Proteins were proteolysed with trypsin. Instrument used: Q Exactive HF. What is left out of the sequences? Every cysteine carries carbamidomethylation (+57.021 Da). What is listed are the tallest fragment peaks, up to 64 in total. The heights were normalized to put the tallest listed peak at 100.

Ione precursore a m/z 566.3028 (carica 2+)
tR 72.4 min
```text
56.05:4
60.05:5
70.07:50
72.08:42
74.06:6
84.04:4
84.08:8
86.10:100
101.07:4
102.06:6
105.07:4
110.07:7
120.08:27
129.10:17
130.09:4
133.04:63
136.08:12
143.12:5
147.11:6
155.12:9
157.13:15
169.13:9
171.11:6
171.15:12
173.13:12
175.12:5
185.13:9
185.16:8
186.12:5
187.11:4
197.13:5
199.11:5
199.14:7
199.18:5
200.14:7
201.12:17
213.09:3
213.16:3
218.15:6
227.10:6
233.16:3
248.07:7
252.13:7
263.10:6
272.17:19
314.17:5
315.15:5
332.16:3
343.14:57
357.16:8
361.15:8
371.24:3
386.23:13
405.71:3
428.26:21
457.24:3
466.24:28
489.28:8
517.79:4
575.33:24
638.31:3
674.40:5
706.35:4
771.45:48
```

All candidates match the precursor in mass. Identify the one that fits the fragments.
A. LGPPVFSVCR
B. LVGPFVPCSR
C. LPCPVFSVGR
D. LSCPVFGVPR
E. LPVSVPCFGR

D

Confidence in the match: very strong, 99%
Explained peaks:
60.05	Imm-S
70.07	Imm-P
72.08	Imm-V
86.10	Imm-L/I
120.08	Imm-F
133.04	Imm-C(cam)
169.13	int. PV-CO
173.13	a2
175.12	y1
197.13	int. PV
201.12	b2
248.07	int. SC
272.17	y2
343.14	b3-H2O
357.16	int. CPV
361.15	b3
371.24	y3
386.23	y7^2+
428.26	y4
466.24	y8^2+
575.33	y5
674.40	y6
771.45	y7